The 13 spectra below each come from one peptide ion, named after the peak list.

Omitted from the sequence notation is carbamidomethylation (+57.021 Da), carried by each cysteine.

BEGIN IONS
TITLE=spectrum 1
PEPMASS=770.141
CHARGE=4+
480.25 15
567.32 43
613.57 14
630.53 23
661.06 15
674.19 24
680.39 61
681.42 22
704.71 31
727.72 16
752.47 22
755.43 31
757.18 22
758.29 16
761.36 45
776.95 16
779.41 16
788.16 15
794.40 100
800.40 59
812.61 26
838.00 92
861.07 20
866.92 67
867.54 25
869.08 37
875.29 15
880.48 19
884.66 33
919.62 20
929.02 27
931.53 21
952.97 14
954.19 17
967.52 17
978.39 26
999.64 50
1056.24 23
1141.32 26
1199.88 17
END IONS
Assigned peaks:
y4	480.25
y5	567.32
y6	680.39
y7	779.41
y8	880.48
y9	967.52
b13++	776.95
b14++	812.61
b15++	869.08
b16++	919.62
b17++	999.64
b18++	1056.24
b18+++	704.71
b21++	1199.88
b21+++	800.40
b22+++	838.00
b23+++	866.92
b25+++	929.02
b10++ or b16+++	613.57
y6 isotope	681.42
Ranked matches:
1) KKQDFTYNEAVEVAITCLSTVLSADFK - 0.99
Formula: C137H217N33O45S; Share of listed intensity explained: 56%; Bonds covered: 12 of 26

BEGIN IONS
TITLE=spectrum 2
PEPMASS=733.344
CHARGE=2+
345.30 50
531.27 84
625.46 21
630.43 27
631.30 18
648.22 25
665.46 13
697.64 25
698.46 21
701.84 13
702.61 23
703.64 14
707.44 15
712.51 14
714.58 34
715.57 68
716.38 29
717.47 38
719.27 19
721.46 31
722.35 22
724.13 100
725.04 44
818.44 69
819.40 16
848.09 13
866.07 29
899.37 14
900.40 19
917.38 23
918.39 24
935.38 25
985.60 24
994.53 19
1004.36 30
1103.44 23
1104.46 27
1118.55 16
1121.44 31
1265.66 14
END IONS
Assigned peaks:
y3	345.30
y4	531.27
y5	630.43
y6	717.47
y7	818.44
y9	1118.55
y10++	625.46
b5	648.22
b8	935.38
b9	1121.44
b8-H2O	917.38
b8-NH3	918.39
b9-H2O	1103.44
b9-NH3	1104.46
prec-H2O++	724.13
y7 isotope	819.40
Ranked matches:
1) TDMNWTSVWPTK - 0.99
Formula: C66H96N16O20S; Share of listed intensity explained: 52%; Bonds covered: 7 of 11

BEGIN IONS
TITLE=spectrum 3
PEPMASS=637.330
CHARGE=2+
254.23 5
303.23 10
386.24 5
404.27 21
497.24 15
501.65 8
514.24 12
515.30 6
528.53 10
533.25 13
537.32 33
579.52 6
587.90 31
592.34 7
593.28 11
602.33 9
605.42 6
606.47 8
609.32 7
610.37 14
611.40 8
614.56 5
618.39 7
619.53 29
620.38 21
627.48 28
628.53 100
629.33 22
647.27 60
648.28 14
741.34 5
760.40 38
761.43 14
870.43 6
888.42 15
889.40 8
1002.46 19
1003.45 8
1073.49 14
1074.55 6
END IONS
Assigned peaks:
y3	303.23
y4	404.27
y5	533.25
y6	647.27
y7	760.40
y8	888.42
y9	1002.46
y9++	501.65
y10	1073.49
y10++	537.32
y11++	587.90
b5	514.24
b7	741.34
b3-H2O	254.23
b5-NH3	497.24
b6-H2O	609.32
b6-NH3	610.37
prec-H2O++	628.53
y6 isotope	648.28
y7 isotope	761.43
y8 isotope	889.40
y9 isotope	1003.45
y10 isotope	1074.55
Ranked matches:
1) VTANQINETGAR - 0.99
Formula: C51H88N18O20; Share of listed intensity explained: 71%; Bonds covered: 9 of 11

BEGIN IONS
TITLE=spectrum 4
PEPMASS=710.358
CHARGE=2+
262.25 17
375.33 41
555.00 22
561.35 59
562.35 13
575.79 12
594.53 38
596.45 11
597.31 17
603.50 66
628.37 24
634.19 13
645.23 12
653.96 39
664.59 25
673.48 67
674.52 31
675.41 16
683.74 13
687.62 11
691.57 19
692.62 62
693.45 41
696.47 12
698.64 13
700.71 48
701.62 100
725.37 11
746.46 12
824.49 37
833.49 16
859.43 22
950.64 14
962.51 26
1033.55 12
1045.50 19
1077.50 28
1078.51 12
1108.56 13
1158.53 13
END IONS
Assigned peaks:
y2	262.25
y3	375.33
y4	561.35
y7	962.51
y8	1077.50
y9++	603.50
y10++	653.96
b6	746.46
b7	859.43
b8	1045.50
b9	1158.53
prec-H2O++	701.62
y4 isotope	562.35
y8 isotope	1078.51
Ranked matches:
1) ITQDCQLWLSR - 0.99
Formula: C61H98N18O19S; Share of listed intensity explained: 43%; Bonds covered: 8 of 10

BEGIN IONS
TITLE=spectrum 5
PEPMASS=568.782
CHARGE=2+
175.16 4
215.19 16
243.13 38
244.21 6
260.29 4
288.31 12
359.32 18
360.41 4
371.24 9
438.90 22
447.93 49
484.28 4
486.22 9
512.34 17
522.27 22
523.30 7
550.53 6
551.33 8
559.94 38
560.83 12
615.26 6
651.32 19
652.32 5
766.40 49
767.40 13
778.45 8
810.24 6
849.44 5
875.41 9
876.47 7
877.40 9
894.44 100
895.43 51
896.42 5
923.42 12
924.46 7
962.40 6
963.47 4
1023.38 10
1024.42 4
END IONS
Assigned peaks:
y1	175.16
y2	288.31
y3	359.32
y4	522.27
y5	651.32
y6	766.40
y7	894.44
y7++	447.93
y8	1023.38
y8++	512.34
b2	243.13
b3	371.24
b4	486.22
b5	615.26
b6	778.45
b7	849.44
b8	962.40
y7-NH3	877.40
y7-H2O++	438.90
a2	215.19
prec-H2O++	559.94
y3 isotope	360.41
y4 isotope	523.30
y5 isotope	652.32
y6 isotope	767.40
y7 isotope	895.43
b8 isotope	963.47
y8 isotope	1024.42
Ranked matches:
1) IEQDEYALR - 0.99
Formula: C49H77N13O18; Share of listed intensity explained: 87%; Bonds covered: 8 of 8

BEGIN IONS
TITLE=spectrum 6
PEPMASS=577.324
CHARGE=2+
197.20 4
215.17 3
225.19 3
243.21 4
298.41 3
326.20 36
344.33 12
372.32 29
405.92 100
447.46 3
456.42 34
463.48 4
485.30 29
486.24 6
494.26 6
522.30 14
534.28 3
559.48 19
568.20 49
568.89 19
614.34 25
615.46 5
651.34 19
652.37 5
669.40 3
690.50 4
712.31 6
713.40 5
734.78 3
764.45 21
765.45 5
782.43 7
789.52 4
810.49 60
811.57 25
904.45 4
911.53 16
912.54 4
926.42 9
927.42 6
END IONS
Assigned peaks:
y3	372.32
y4	485.30
y5	614.34
y7	810.49
y7++	405.92
y8	911.53
y8++	456.42
b2	243.21
b3	344.33
b6	669.40
b7	782.43
b2-H2O	225.19
b3-H2O	326.20
b5-H2O	522.30
b6-H2O	651.34
b7-H2O	764.45
a2	215.17
prec-H2O++	568.20
y4 isotope	486.24
y5 isotope	615.46
y7 isotope	811.57
y8 isotope	912.54
Ranked matches:
1) EITPVEIPQK - 0.90
Formula: C52H88N12O17; Share of listed intensity explained: 82%; Bonds covered: 5 of 9

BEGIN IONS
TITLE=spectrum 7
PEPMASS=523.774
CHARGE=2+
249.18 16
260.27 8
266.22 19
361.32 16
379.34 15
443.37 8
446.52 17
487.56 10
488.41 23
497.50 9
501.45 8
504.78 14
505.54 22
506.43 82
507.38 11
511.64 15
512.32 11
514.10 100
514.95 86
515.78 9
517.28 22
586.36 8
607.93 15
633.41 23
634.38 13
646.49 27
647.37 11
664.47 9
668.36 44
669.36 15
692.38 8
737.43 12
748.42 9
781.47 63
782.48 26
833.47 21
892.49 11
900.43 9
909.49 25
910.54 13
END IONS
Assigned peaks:
y5	668.36
y6	781.47
y7	909.49
b2	266.22
b3	379.34
b6	737.43
b7	900.43
y7-NH3	892.49
b2-NH3	249.18
b3-H2O	361.32
y5 isotope	669.36
y6 isotope	782.48
y7 isotope	910.54
Ranked matches:
1) HQLPFNYK - 0.99
Formula: C50H71N13O12; Share of listed intensity explained: 32%; Bonds covered: 5 of 7

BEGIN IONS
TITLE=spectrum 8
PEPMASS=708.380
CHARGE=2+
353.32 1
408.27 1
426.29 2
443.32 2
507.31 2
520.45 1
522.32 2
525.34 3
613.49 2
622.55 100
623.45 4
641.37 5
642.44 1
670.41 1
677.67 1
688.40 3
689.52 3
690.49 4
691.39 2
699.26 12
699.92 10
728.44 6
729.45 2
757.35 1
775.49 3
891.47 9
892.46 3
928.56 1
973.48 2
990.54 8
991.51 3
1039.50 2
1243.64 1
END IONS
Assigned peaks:
y4	443.32
y6	641.37
y7	728.44
y8	891.47
y9	990.54
y12++	622.55
b6	525.34
b7	688.40
b8	775.49
b5-H2O	408.27
b6-H2O	507.31
b7-H2O	670.41
prec-H2O++	699.26
y6 isotope	642.44
y7 isotope	729.45
y8 isotope	892.46
y9 isotope	991.51
Ranked matches:
1) ATPGVVYSPTPQAK - 0.90
Formula: C64H102N16O20; Share of listed intensity explained: 81%; Bonds covered: 6 of 13

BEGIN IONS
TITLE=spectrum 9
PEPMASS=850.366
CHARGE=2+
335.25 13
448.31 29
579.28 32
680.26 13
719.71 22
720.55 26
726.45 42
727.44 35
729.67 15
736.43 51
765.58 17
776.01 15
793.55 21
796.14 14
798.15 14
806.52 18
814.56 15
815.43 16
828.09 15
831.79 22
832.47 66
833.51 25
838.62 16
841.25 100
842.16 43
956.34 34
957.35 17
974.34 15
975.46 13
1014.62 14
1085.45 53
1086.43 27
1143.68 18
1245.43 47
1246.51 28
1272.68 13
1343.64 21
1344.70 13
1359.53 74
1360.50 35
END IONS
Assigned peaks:
y2	335.25
y3	448.31
y4	579.28
y5	726.45
y7	956.34
y8	1085.45
y9	1245.43
y10	1359.53
y10++	680.26
y11++	729.67
y12++	765.58
b9	974.34
y8 isotope	1086.43
y9 isotope	1246.51
y10 isotope	1360.50
Ranked matches:
1) IGAVNCEDDFMLCR - 0.99
Formula: C69H110N20O24S3; Share of listed intensity explained: 43%; Bonds covered: 10 of 13

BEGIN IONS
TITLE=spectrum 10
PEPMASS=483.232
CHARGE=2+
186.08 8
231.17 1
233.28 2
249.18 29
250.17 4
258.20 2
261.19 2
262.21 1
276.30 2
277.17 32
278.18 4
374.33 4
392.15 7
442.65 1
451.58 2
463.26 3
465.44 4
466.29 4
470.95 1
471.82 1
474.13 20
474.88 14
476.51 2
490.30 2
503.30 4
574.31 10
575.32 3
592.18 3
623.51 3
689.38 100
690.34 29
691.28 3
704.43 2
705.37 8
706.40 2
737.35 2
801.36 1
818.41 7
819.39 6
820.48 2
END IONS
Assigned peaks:
y3	374.33
y4	503.30
y5	574.31
y6	689.38
y7	818.41
b2	277.17
b3	392.15
b4	463.26
b5	592.18
b6	691.28
b7	819.39
a2	249.18
prec-H2O++	474.13
y5 isotope	575.32
y6 isotope	690.34
b7 isotope	820.48
Ranked matches:
1) FEDAEVQK - 0.99
Formula: C42H64N10O16; Share of listed intensity explained: 78%; Bonds covered: 7 of 7

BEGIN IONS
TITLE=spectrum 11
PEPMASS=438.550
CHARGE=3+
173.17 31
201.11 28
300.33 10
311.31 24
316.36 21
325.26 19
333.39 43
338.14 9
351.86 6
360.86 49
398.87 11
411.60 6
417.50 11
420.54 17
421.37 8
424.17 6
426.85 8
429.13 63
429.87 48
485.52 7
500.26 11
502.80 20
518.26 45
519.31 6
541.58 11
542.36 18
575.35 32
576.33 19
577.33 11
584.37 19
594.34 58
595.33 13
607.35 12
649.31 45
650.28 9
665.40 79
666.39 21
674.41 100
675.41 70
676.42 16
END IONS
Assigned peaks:
y5	594.34
y6	665.40
y6++	333.39
y7++	398.87
b4	518.26
b5	649.31
b5++	325.26
b6++	360.86
b9++	502.80
b10++	584.37
b4-H2O	500.26
b5-H2O++	316.36
b6-H2O++	351.86
y5 isotope	595.33
b5 isotope	650.28
y6 isotope	666.39
Ranked matches:
1) RMETMAGNLYK - 0.99
Formula: C55H92N16O17S2; Share of listed intensity explained: 45%; Bonds covered: 5 of 10

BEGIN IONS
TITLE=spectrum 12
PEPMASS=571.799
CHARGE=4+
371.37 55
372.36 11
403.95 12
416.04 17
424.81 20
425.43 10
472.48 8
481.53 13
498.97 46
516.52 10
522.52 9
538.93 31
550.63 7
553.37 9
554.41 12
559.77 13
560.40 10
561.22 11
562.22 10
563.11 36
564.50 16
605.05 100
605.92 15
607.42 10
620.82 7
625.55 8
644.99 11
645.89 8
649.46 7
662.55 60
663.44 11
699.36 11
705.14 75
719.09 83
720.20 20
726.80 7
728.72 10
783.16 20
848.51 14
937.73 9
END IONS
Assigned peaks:
y4	564.50
y7++	498.97
y9++	605.05
y10++	662.55
y11++	719.09
y12++	783.16
y12+++	522.52
y15++	937.73
y15+++	625.55
y17+++	705.14
y18+++	728.72
b6	607.42
b8	848.51
b8++	424.81
b9++	481.53
b10++	538.93
b12++	644.99
b9-H2O++	472.48
Ranked matches:
1) TATHPVLQIDPDFREFLER - 0.99
Formula: C103H158N28O31; Share of listed intensity explained: 64%; Bonds covered: 10 of 18

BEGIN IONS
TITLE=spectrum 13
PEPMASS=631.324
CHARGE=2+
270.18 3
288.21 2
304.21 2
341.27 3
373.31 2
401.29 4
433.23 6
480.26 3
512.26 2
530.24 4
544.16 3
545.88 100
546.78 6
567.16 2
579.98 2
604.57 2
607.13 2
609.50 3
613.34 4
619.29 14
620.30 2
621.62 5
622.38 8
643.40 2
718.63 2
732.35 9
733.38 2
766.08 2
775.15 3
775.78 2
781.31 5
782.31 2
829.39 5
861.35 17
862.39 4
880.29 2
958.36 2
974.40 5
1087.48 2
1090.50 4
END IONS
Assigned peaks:
y2	304.21
y3	433.23
y4	619.29
y5	732.35
y6	861.35
y7	974.40
b4	401.29
b5	530.24
b6	643.40
b7	829.39
b3-H2O	270.18
b5-H2O	512.26
prec-H2O++	622.38
y4 isotope	620.30
y5 isotope	733.38
y6 isotope	862.39
Ranked matches:
1) SSLIELWEER - 0.99
Formula: C56H88N14O19; Share of listed intensity explained: 35%; Bonds covered: 6 of 9

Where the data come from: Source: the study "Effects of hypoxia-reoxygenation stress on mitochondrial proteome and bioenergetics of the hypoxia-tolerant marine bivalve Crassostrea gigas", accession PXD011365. Origin (species): Magallana gigas. The enzyme used for digestion was trypsin. Expect fragment mass errors of up to 0.5 m/z.